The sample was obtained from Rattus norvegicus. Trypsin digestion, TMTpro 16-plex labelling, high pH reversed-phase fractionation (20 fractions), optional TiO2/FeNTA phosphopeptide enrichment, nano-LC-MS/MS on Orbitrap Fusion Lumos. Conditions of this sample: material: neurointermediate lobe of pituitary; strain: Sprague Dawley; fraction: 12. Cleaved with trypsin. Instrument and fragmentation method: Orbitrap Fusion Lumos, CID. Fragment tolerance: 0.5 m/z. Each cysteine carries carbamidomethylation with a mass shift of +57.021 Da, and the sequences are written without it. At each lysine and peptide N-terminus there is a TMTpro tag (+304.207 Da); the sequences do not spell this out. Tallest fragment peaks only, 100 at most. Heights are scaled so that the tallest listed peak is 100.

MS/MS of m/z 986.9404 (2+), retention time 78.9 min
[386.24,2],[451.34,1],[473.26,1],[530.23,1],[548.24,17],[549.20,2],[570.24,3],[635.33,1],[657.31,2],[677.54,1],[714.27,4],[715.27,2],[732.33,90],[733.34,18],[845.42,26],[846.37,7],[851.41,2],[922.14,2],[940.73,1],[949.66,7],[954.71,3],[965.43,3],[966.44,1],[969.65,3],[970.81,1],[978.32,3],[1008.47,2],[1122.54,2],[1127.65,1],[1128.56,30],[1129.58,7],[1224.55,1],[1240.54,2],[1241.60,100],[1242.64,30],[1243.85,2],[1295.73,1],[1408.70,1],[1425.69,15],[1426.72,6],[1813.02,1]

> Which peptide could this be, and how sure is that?
CQEENYLPSPCQSG
Certainty: firm
Alternative assignments: -

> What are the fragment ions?
ion	m/z
y5	548.24
y6	635.33
y7	732.33
y8	845.42
b4	851.41
b5	965.43
b6	1128.56
b7	1241.60
b9	1425.69
y5-H2O	530.23
y7-H2O	714.27
b7-NH3	1224.55
b9-NH3	1408.70
y5 M+1	549.20
y7 M+1	733.34
y8 M+1	846.37
b5 M+1	966.44
b6 M+1	1129.58
b7 M+1	1242.64
b9 M+1	1426.72

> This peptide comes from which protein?
Oxytocin-neurophysin 1 (Oxt, P01179), residues 75 to 88; number of other genes with the same peptide: 1.

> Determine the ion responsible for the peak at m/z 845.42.
The ion y8 gives the peak at m/z 845.42; it corresponds to the last 8 residues (LPSPCQSG), charge 1+.

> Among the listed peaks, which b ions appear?
b4, b5, b6, b7 and b9.

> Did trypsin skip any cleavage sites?
Missed cleavages: none.